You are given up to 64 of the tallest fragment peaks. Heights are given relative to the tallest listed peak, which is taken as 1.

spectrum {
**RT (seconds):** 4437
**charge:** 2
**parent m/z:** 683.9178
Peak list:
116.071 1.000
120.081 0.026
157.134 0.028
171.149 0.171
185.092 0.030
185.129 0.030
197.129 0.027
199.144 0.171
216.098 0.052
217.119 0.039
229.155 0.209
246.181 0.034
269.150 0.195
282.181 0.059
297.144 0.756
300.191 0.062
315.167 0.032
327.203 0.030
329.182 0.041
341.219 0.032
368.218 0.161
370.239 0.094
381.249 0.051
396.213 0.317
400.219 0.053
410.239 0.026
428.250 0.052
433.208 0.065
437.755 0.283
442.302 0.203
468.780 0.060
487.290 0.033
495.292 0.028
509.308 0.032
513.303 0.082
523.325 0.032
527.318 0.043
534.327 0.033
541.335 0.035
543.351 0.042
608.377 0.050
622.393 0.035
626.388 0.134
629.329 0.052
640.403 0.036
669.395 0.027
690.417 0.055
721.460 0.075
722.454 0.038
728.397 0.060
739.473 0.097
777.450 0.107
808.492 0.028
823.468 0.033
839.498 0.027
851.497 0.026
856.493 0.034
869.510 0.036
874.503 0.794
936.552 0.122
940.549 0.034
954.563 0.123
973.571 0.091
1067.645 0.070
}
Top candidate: VVTVNLISQLALP 0.99
Elemental formula: C63H111N15O18
Calculated monoisotopic mass: 1365.8232 Da
Intensity explained: 41%
What each peak is:
  116.071 y1
  229.155 y2
  541.335 y5
  199.144 b2
  300.191 b3
  513.303 b5
  626.388 b6
  739.473 b7
  954.563 b9
  1067.645 b10
  282.181 b3-H2O
  381.249 b4-H2O
  495.292 b5-H2O
  608.377 b6-H2O
  721.460 b7-H2O
  808.492 b8-H2O
  936.552 b9-H2O
  171.149 a2
  315.167 int. TVN
  327.203 int. VNL
  329.182 int. ISQ
  341.219 int. NLI
  400.219 int. SQLA
  428.250 int. TVNL

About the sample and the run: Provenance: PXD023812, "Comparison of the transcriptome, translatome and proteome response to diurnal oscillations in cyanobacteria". Sample origin: Synechocystis sp. PCC 6803 substr. GT-I. Protein cleavage by trypsin. MS2 spectra: HCD, acquired on Q Exactive HF.